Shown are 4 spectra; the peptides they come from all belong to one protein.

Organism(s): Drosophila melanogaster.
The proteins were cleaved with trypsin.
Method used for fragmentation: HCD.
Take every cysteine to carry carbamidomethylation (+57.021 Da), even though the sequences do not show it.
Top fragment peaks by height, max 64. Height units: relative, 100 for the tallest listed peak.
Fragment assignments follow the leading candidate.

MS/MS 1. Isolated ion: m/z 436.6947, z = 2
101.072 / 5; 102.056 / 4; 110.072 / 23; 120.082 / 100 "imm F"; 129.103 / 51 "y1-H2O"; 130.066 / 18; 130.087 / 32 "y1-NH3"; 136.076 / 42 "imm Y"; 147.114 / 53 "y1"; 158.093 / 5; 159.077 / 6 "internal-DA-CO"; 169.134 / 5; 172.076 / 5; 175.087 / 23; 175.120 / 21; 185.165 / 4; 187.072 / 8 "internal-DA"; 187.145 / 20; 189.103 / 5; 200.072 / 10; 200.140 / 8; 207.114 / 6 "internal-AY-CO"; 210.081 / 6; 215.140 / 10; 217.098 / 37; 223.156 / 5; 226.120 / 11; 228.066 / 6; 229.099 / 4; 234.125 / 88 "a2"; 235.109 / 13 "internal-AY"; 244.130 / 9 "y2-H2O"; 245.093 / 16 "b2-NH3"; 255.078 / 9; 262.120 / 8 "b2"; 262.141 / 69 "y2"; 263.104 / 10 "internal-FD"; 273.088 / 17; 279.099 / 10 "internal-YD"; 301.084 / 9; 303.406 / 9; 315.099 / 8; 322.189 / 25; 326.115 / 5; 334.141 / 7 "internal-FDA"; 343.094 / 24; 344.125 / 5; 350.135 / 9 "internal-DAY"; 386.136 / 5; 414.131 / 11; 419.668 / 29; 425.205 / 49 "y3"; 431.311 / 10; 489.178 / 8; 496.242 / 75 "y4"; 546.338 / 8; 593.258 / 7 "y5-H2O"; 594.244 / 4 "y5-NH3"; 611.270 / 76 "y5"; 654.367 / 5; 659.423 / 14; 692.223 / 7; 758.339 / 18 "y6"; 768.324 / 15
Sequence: NFDAYDK
Confidence: 99%

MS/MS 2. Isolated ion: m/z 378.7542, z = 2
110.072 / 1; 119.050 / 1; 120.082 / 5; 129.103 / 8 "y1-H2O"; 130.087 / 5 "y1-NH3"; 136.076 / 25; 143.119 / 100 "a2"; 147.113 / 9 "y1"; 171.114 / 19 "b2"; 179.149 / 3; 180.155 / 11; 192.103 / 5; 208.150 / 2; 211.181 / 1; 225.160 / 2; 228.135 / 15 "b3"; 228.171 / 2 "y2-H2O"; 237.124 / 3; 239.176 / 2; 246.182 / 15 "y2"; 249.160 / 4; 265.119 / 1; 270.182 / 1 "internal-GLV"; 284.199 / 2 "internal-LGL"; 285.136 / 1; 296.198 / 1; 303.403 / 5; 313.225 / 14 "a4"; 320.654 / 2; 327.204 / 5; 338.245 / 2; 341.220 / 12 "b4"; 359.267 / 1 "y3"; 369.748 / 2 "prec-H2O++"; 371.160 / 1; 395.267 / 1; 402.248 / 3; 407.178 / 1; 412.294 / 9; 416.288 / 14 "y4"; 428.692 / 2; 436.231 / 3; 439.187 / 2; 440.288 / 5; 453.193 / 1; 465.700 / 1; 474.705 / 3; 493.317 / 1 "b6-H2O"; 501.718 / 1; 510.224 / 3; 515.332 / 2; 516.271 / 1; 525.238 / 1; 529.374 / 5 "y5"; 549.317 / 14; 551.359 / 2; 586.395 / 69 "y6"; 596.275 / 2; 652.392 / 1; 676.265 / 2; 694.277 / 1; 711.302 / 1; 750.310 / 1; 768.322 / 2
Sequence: GLGLGLVK
Confidence: 99%

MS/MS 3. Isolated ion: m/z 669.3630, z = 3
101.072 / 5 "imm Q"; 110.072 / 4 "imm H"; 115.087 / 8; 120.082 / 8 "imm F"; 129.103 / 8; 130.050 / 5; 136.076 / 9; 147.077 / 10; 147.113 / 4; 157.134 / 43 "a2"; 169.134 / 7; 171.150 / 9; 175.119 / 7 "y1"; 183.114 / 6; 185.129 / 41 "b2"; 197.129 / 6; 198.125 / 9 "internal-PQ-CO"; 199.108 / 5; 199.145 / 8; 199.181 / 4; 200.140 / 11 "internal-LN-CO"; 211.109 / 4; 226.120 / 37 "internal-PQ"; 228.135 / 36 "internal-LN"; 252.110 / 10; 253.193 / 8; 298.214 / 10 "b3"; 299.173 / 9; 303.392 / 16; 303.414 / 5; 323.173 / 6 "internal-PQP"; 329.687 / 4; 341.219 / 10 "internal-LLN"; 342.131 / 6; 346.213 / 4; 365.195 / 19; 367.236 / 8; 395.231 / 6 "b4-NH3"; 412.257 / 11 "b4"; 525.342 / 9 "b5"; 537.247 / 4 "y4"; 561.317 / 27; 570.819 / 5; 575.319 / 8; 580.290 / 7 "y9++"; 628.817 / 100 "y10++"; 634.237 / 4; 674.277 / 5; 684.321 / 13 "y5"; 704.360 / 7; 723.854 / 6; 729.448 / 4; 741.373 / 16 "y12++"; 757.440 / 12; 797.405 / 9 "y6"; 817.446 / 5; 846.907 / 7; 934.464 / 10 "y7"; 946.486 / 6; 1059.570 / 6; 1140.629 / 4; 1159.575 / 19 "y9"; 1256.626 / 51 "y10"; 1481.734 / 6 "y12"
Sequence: ALLNLPQPPQHLFTTCR
Confidence: 99%

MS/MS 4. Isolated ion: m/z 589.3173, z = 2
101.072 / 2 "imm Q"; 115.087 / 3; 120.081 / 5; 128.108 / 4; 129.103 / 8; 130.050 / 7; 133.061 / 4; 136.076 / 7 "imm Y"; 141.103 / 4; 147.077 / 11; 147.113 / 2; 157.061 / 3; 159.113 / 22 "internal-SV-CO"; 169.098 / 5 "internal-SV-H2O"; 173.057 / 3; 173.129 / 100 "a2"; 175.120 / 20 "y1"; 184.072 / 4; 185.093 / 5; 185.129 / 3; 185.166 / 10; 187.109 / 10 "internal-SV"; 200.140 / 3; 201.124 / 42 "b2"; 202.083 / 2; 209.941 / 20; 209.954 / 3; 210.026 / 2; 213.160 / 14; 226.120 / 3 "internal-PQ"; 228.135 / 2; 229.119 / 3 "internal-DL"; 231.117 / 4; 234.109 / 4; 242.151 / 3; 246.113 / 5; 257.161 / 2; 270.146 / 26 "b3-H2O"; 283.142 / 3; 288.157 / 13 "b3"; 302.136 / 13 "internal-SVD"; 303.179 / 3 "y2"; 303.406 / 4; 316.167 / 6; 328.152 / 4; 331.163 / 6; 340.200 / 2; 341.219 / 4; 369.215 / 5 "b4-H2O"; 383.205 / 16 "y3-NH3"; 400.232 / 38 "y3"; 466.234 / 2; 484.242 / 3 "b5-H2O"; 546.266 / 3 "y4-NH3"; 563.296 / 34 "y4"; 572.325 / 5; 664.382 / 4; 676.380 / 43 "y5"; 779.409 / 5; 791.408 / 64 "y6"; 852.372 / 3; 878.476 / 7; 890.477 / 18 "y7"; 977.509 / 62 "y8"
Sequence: SLSVDLYPQR
Confidence: 99%

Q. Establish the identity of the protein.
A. LD36273p (sni, Q9W3H4).

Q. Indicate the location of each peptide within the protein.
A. GLGLGLVK (12-19), ALLNLPQPPQHLFTTCR (20-36), NFDAYDK (63-69), SLSVDLYPQR (182-191).

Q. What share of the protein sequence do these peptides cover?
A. 42 of the 247 residues, or 17%.